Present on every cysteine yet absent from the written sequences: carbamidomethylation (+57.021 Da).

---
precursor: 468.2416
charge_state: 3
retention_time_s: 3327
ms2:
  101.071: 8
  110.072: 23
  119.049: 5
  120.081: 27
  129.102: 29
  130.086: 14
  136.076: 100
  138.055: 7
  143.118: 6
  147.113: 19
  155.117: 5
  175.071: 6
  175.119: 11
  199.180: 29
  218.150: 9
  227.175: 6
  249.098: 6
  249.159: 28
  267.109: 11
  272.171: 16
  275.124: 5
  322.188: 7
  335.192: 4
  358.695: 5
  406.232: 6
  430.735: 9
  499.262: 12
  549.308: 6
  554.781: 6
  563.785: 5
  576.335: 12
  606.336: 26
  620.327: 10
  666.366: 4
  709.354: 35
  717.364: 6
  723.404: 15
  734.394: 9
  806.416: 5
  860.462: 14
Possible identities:
* YLEHHFGISTAK, 99%
Mods: none
Chemical formula: C65H95N17O18
Error: -0.8 ppm
Matched intensity: 63%
Backbone bonds with an ion: 9 of 11
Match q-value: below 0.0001
Source protein: Solute carrier organic anion transporter family member 1A6 (Slco1a6, Q99J94)
Protein positions: 342-353
Taxon: Mus musculus
Residues the ladder does not order: G7-I8, S9-T10
Marked peaks: 110.07 is imm H | 120.08 is imm F | 129.10 is y1-H2O | 130.09 is y1-NH3 | 136.08 is imm Y | 147.11 is y1 | 218.15 is y2 | 249.10 is int(EH-H2O) | 249.16 is a2 | 267.11 is int(EH) | 275.12 is int(HH) | 406.23 is y4 | 430.74 is y8 2+ | 499.26 is y9 2+ | 554.78 is y10-H2O 2+ | 563.79 is y10 2+ | 576.34 is y6 | 620.33 is y11 2+ | 723.40 is y7 | 860.46 is y8

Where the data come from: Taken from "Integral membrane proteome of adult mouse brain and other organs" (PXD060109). Sample origin: Mus musculus. The proteins had been digested by trypsin.